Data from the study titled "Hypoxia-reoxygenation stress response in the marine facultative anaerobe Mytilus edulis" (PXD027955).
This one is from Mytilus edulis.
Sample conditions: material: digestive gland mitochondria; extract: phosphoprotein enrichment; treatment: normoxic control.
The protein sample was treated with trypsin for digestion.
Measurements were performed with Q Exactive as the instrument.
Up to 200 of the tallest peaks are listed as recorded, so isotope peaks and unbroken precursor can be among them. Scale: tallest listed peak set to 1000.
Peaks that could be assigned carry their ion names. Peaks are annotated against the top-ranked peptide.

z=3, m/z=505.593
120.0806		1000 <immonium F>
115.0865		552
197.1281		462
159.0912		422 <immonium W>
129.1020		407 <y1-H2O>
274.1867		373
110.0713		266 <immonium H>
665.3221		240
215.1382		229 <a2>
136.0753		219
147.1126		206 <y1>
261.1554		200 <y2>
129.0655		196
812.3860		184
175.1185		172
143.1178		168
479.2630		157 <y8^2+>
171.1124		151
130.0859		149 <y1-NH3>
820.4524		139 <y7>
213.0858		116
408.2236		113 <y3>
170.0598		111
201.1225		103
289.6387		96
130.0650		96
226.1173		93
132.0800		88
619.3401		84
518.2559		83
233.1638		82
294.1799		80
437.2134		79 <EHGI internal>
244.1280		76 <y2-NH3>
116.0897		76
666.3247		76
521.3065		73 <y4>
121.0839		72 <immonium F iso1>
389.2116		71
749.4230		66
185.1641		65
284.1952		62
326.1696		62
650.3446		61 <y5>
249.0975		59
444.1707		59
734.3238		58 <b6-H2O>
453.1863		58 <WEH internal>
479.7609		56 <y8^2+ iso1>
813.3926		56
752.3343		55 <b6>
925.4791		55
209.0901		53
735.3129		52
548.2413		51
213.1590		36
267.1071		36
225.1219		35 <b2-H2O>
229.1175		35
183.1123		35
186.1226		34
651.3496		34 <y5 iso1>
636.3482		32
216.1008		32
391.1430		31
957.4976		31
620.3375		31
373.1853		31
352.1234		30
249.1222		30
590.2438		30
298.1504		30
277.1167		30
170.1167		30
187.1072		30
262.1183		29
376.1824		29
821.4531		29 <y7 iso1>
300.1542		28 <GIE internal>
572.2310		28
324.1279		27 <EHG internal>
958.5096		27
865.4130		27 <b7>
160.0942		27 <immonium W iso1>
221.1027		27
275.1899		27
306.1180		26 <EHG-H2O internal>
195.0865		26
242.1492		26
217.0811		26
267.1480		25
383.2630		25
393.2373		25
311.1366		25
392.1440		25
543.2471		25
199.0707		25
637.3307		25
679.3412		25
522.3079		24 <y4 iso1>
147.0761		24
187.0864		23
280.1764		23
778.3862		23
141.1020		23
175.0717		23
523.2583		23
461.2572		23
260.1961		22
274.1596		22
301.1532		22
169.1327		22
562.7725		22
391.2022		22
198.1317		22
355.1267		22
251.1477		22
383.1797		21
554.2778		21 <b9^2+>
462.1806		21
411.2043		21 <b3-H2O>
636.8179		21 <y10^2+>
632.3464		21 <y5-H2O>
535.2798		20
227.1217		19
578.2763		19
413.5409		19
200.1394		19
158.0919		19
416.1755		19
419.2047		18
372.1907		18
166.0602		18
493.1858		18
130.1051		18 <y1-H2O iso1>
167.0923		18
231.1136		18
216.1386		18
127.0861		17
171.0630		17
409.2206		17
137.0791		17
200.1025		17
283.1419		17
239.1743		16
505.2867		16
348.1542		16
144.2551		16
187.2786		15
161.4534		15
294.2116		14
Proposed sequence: EIWEHGIELFNK, 99%
Modified residues: none; Calculated monoisotopic mass: 1513.7565 Da; Explained intensity: 39%; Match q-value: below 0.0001